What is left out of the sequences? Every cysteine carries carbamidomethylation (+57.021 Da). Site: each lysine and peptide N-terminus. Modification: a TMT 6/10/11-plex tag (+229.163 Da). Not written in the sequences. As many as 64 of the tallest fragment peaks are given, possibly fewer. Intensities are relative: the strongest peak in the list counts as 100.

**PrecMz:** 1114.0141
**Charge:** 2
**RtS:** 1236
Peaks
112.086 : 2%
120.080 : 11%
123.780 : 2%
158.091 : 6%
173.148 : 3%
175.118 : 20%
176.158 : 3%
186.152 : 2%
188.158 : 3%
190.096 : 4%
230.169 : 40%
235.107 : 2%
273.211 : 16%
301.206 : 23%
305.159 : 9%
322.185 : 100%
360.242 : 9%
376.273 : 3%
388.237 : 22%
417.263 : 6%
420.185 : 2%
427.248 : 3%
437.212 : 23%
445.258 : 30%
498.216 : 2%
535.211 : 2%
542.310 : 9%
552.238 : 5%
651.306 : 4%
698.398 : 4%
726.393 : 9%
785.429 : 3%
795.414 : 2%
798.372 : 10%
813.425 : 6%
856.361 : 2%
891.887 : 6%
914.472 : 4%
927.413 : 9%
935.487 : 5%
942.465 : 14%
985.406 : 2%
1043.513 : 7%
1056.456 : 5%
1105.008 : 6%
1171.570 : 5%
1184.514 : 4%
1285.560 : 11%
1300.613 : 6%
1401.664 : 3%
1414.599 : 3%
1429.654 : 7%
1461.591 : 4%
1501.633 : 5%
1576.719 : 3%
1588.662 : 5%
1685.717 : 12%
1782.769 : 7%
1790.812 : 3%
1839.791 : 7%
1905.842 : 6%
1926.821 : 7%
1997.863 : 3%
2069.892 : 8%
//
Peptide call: ASGPPSSETQEEFVDDFR [firm]
Elemental formula: C93[13C]4H144N23[15N]O36
Calculated mass: 2226.0280 Da
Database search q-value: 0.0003
Measured neutral mass: 2226.014 Da
Order not fixed by the main ion series: none
Ions assigned: y2 = 322.185, whole tag = 230.169, b3 = 445.258, y3 = 437.212, b1 = 301.206, b2 = 388.237, y1 = 175.118, a1 = 273.211, b8 = 942.465, y14 = 1685.717, imm(F) = 120.080, y10 = 1285.560, y6 = 798.372, b4 = 542.310, y7 = 927.413, b6 = 726.393, a2 = 360.242, y2-NH3 = 305.159, y15 = 1782.769, b12 = 1429.654, b9 = 1043.513, y17 = 1926.821, y16 = 1839.791, parent-H2O++ = 1105.008, b16 = 1905.842, b11 = 1300.613, y15++ = 891.887, y1-NH3 = 158.091, a3 = 417.263, b7 = 813.425, b10 = 1171.570, y12 = 1501.633, y8 = 1056.456, y13 = 1588.662, y4 = 552.238, a6 = 698.398, a8 = 914.472, y9 = 1184.514, y5 = 651.306, b15 = 1790.812, y11 = 1414.599, b13 = 1576.719, a7 = 785.429, b3-H2O = 427.248, a12 = 1401.664, imm(R-NH3) = 112.086, b7-H2O = 795.414, y4-NH3 = 535.211, y3-NH3 = 420.185, int(PPSSE) = 498.216

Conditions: The digesting enzyme was trypsin. MS2 fragmentation method: HCD.